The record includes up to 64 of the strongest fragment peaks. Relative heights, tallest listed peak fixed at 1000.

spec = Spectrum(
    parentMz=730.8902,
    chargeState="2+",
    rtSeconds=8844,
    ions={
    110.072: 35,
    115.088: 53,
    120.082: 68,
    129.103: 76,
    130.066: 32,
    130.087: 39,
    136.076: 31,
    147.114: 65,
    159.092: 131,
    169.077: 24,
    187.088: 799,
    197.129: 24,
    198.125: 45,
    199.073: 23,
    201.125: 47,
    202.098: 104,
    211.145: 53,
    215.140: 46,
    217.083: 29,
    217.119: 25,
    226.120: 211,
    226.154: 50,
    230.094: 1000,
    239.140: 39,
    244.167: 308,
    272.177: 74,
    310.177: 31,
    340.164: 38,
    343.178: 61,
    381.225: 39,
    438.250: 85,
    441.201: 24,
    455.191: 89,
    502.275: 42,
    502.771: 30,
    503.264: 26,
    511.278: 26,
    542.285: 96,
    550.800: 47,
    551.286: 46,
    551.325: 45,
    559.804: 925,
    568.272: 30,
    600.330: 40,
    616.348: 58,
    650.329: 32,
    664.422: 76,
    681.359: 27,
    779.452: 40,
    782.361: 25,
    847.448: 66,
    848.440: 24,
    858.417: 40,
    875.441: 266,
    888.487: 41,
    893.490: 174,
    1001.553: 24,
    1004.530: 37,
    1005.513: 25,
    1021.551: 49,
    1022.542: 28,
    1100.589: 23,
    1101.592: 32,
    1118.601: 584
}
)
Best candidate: (carb)-WLPQNDLLGHPK (0.50); alternatively (carb)-WIPQNDLLGHPK (0.50)
Leucine and isoleucine cannot be told apart here.
Neutral mass: 1459.766 Da
Peak assignments (first sequence): b1 at 230.094, y10²⁺ at 559.804, y10 at 1118.601, y2 at 244.167, internal PQ at 226.120, y8 at 893.490, W immonium at 159.092, a1 at 202.098, internal PQND at 455.191, y4 at 438.250, y6 at 664.422, y1-H2O at 129.103, y1 at 147.114, b2 at 343.178, y11²⁺ at 616.348, internal LP at 211.145, y2-H2O at 226.154, y9 at 1021.551, y10-H2O²⁺ at 550.800, y10-NH3²⁺ at 551.286, internal PQ-CO at 198.125, y9-H2O²⁺ at 502.275, y7 at 779.452, y3 at 381.225, y1-NH3 at 130.087, internal PQN at 340.164, y9-NH3 at 1004.530, H immonium at 110.072, internal PQNDL at 568.272, y9-NH3²⁺ at 502.771, internal PQNDLL at 681.359, y9²⁺ at 511.278, b8-H2O at 1005.513, y10-H2O at 1100.589

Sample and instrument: Organism: Homo sapiens. Sample conditions: method: Q Exactive, LC-MS/MS. Protease used: trypsin. The peptide ions were fragmented by HCD.